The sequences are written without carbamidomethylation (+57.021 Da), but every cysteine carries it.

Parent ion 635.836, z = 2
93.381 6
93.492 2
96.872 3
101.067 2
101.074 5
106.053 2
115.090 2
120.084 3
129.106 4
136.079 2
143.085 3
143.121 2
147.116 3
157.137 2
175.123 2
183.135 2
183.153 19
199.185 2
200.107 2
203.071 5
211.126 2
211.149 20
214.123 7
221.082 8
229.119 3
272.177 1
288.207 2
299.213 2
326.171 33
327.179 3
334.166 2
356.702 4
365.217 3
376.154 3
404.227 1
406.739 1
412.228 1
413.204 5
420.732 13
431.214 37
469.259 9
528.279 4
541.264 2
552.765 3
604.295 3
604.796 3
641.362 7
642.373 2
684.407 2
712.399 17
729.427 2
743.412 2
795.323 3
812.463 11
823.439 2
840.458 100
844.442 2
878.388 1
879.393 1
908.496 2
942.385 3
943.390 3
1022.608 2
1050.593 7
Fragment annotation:
431.214 → y4
528.279 → b4
641.362 → b5
712.399 → b6
356.702 → b6^2
840.458 → b7
420.732 → b7^2
469.259 → b8^2
1050.593 → b9
413.204 → y4-18
541.264 → y5-18
684.407 → a6
812.463 → a7
229.119 → int(LD)
326.171 → int(PLD)
Possible peptides: {"LREELAQPLDS": 0.99}
Theoretical neutral mass: 1269.6565 Da; Intensity explained: 61%; Cleavages seen: 6 of 10; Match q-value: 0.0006; Precursor neutral mass: 1269.657 Da; Order taken from the database: L1-E4, D10-S11

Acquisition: Conditions of this sample: organism: Synechococcus; treatment: cyanophage infection. Digestion protease: trypsin. Mass spectrometer Q Exactive, fragmentation HCD.